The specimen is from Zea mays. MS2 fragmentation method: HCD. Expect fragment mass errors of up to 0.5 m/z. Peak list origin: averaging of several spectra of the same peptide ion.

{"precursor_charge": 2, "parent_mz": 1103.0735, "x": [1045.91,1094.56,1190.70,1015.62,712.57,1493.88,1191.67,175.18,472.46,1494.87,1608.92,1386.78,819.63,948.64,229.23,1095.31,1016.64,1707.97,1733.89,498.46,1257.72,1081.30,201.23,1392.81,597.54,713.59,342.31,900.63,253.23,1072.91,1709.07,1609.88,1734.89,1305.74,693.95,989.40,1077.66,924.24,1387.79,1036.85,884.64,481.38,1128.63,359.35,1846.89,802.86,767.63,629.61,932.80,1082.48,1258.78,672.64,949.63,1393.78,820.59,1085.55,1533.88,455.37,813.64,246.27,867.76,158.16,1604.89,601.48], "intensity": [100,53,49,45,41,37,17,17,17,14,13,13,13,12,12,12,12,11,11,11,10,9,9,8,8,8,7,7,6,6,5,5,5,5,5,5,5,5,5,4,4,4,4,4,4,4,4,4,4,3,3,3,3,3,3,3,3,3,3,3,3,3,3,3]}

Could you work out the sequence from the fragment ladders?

With a charge of 2+, the precursor at m/z 1103.0735 amounts to 2204.132 Da as a neutral molecule.

In the y series, reading runs from the C-terminus and begins at water plus a proton (19.018):
y1 175.18: +156.16 = R
y2 246.27: +71.09 = A
y3 359.35: +113.08 = L/I
y4 472.46: +113.11 = L/I
y5 601.48: +129.02 = E
y6 672.64: +71.16 = A
y7 819.63: +146.99 = F
y8 948.64: +129.01 = E
y9 1077.66: +129.02 = E
y10 1190.70: +113.04 = L/I
y11 1305.74: +115.04 = D
y12 1392.81: +87.07 = S
y13 1493.88: +101.07 = T
y14 1608.92: +115.04 = D
y15 1707.97: +99.05 = V
What remains between the final y ion and the whole peptide (MH+)? 497.17 = an open gap

b ladder (N-terminus first), start = proton (1.007):
b2 229.23: +228.22 = a gap consistent with D + L/I, or E + V, or M + P, or N + N
b4 498.46: +269.23 = a gap consistent with L/I + R
b5 597.54: +99.08 = V
b6 712.57: +115.03 = D
b7 813.64: +101.07 = T
b8 900.63: +86.99 = S
b9 1015.62: +114.99 = D
b10 1128.63: +113.01 = L/I
b11 1257.72: +129.09 = E
b12 1386.78: +129.06 = E
b13 1533.88: +147.10 = F
b14 1604.89: +71.01 = A
b15 1733.89: +129.00 = E

Result: [228.22][269.23]VDTSDLEEFAELLAR, incomplete where a mass is shown. Mass does not tell L from I, so L stands for either.

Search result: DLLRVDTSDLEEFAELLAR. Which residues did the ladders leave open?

228.22 = DL (calculated 228.111)
269.23 = LR (calculated 269.185)
Calculated mass 2204.132 Da; observed 2204.132 Da.

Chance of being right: 0.99
Annotation: 1045.91 y18^2; 1094.56 precursor-H2O^2; 1190.70 y10; 1015.62 b9; 712.57 b6; 1493.88 y13; 1191.67 y10 M+1; 175.18 y1; 472.46 y4; 1494.87 y13 M+1; 1608.92 y14; 1386.78 b12; 819.63 y7; 948.64 y8; 229.23 b2; 1016.64 b9 M+1; 1707.97 y15; 1733.89 b15; 498.46 b4; 1257.72 b11; 201.23 a2; 1392.81 y12; 597.54 b5; 713.59 b6 M+1; 900.63 b8; 1709.07 y15 M+1; 1609.88 y14 M+1; 1734.89 b15 M+1; 1305.74 y11; 693.95 b12^2; 989.40 y17^2; 1077.66 y9; 1387.79 b12 M+1; 1036.85 y18-H2O^2; 481.38 b4-NH3; 1128.63 b10; 359.35 y3; 767.63 b13^2; 932.80 y16^2; 1258.78 b11 M+1; 672.64 y6; 949.63 y8 M+1; 1393.78 y12 M+1; 820.59 y7 M+1; 1533.88 b13; 455.37 y4-NH3; 813.64 b7; 246.27 y2; 158.16 y1-NH3; 1604.89 b14; 601.48 y5